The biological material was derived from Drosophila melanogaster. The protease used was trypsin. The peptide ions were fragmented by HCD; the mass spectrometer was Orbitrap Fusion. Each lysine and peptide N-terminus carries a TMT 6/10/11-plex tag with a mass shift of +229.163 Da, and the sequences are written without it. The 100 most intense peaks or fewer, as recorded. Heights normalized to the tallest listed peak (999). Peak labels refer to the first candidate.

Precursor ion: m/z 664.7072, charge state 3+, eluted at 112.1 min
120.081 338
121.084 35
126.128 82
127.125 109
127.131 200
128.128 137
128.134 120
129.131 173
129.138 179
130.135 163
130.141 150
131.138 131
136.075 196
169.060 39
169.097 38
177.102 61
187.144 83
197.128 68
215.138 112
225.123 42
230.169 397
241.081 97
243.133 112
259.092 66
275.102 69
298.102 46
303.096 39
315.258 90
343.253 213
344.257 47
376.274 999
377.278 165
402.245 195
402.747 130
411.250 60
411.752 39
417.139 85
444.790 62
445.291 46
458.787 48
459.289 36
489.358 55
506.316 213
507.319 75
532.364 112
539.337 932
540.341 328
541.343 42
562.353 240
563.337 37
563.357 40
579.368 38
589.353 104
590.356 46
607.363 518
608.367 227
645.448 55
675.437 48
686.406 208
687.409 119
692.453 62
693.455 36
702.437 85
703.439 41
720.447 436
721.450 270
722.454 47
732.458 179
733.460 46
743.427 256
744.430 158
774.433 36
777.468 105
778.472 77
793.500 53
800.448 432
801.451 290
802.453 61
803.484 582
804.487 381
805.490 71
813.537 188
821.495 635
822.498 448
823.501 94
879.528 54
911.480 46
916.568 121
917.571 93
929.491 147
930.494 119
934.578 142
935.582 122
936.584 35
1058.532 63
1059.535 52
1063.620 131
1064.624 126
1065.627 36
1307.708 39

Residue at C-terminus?
K (lysine).

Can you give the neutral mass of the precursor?
1991.100 Da, which is the difference m/z − 1.00728 multiplied by 3.

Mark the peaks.
376.274 = y1, 539.337 = y2, 686.406 = y3, 743.427 = y4, 800.448 = y5, 929.491 = y6, 1058.532 = y7, 343.253 = b1, 506.316 = b2, 607.363 = b3, 720.447 = b4, 821.495 = b5, 934.578 = b6, 1063.620 = b7, 911.480 = y6-H2O, 589.353 = b3-H2O, 702.437 = b4-H2O, 803.484 = b5-H2O, 916.568 = b6-H2O, 315.258 = a1, 579.368 = a3, 692.453 = a4, 793.500 = a5, 187.144 = int. TL-CO, 197.128 = int. TL-H2O, 215.138 = int. TL, 225.123 = int. LE-H2O, 241.081 = int. EE-H2O, 243.133 = int. LE, 259.092 = int. EE, 120.081 = F immonium, 136.075 = Y immonium, 230.169 = tag ion, 126.128 = tag reporter, 127.125 = tag reporter, 127.131 = tag reporter, 128.128 = tag reporter, 128.134 = tag reporter, 129.131 = tag reporter, 129.138 = tag reporter, 130.135 = tag reporter, 130.141 = tag reporter, 131.138 = tag reporter, 121.084 = F immonium 13C, 344.257 = b1 13C, 377.278 = y1 13C, 507.319 = b2 13C, 540.341 = y2 13C, 541.343 = y2 13C2, 590.356 = b3-H2O 13C, 608.367 = b3 13C, 687.409 = y3 13C, 693.455 = a4 13C, 703.439 = b4-H2O 13C, 721.450 = b4 13C, 722.454 = b4 13C2, 744.430 = y4 13C, 801.451 = y5 13C, 802.453 = y5 13C2, 804.487 = b5-H2O 13C, 805.490 = b5-H2O 13C2, 822.498 = b5 13C, 823.501 = b5 13C2, 917.571 = b6-H2O 13C, 930.494 = y6 13C, 935.582 = b6 13C, 936.584 = b6 13C2, 1059.535 = y7 13C, 1064.624 = b7 13C, 1065.627 = b7 13C2

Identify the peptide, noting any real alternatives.
1) IYTLTLEEGGFYK	0.99